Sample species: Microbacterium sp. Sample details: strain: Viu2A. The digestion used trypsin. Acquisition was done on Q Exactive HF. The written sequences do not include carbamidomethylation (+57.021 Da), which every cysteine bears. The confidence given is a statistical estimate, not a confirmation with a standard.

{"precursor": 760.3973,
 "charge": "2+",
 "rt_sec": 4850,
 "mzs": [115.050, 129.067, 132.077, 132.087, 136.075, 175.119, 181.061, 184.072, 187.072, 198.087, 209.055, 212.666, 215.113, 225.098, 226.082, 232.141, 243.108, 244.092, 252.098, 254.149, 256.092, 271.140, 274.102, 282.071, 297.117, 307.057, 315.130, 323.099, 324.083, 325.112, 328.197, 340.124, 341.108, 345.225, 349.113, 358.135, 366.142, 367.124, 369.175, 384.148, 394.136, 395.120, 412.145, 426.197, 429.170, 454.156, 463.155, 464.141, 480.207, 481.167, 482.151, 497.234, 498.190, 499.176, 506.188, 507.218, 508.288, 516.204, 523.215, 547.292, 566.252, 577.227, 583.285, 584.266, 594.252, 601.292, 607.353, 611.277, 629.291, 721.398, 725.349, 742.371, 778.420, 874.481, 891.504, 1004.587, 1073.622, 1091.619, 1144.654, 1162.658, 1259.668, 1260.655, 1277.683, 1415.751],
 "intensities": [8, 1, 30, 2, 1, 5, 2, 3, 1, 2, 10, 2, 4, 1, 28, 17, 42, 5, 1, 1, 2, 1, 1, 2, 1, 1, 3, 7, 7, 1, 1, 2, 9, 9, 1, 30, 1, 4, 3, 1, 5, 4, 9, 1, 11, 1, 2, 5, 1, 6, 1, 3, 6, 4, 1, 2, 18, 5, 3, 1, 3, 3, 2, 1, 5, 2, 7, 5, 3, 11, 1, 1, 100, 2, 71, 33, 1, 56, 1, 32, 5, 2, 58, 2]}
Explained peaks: immonium Y = 136.075, y(1) = 175.119, DA internal = 187.072, a(2) = 215.113, b(2)-18 = 225.098, b(2)-17 = 226.082, y(2) = 232.141, b(2) = 243.108, QD internal = 244.092, DAS-18 internal = 256.092, GNV internal = 271.140, DAS internal = 274.102, QDA internal = 315.130, y(3)-17 = 328.197, b(3)-18 = 340.124, b(3)-17 = 341.108, y(3) = 345.225, b(3) = 358.135, b(4)-17 = 412.145, b(4) = 429.170, b(5)-18 = 498.190, b(5)-17 = 499.176, y(4) = 508.288, b(5) = 516.204, a(6) = 601.292, y(5) = 607.353, b(6)-18 = 611.277, b(6) = 629.291, y(6) = 721.398, b(7)-17 = 725.349, b(7) = 742.371, y(7) = 778.420, y(8)-17 = 874.481, y(8) = 891.504, y(9) = 1004.587, y(10) = 1091.619, y(11)-18 = 1144.654, y(11) = 1162.658, y(12)-18 = 1259.668, y(12)-17 = 1260.655, y(12) = 1277.683
Ranking:
  NQDASLIGNVYLGR, 99%
PTMs: none | Theoretical neutral mass: 1518.7791 Da | Matched intensity: 81% | Cleavages seen: 12 of 13 | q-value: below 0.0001 | Neutral mass: 1518.780 Da | Order not fixed by the main ion series: N1-Q2